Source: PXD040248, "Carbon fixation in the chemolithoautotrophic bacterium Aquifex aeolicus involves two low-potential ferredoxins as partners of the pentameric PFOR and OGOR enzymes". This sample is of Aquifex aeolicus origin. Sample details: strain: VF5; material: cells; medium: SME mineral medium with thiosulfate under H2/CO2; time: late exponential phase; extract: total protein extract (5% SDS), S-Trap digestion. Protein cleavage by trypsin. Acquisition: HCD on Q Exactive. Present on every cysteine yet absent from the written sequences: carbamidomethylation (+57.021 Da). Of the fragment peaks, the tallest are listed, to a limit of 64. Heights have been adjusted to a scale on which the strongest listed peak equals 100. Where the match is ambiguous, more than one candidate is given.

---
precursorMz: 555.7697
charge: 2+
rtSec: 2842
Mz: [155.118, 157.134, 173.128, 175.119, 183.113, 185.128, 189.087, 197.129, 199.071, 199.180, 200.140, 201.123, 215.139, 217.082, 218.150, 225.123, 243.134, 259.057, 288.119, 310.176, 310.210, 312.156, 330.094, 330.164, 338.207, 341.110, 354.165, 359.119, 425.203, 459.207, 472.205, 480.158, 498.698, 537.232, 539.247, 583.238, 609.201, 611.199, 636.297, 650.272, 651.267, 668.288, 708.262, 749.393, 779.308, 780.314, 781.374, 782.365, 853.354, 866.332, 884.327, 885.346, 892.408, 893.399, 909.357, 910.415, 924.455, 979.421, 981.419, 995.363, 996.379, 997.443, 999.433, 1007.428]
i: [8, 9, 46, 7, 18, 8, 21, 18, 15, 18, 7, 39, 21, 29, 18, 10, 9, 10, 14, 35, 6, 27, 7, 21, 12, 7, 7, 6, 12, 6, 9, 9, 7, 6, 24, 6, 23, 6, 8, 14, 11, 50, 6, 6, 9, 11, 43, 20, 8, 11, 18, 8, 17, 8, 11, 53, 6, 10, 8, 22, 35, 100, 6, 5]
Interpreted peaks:
y8 997.443
y7 910.415
y5 668.288
a2 173.128
y6 781.374
b2 201.123
y2 310.176
internal SE 217.082
b3-H2O 312.156
y4 539.247
internal EI-CO 215.139
internal SE-CO 189.087
b3 330.164
b2-H2O 183.113
y7-H2O 892.408
internal SE-H2O 199.071
y5-H2O 650.272
y3 425.203
y5-NH3 651.267
internal EI-H2O 225.123
internal IEND 472.205
internal EI 243.134
internal END-H2O 341.110
internal SEIE 459.207
internal END 359.119
Best hit: LSEIENDYK (confidence 99%)
PTMs: none; Theoretical neutral mass: 1109.5241 Da; Error: +0.7 ppm; Explained intensity: 60%; Backbone bonds with an ion: 7 of 8; From protein: Glutamate synthase [NADPH] large chain (gltB, O67512); Residues: 423-431; Organism: Aquifex aeolicus; Neutral mass: 1109.525 Da; Order not shown by the fragments: Y8-K9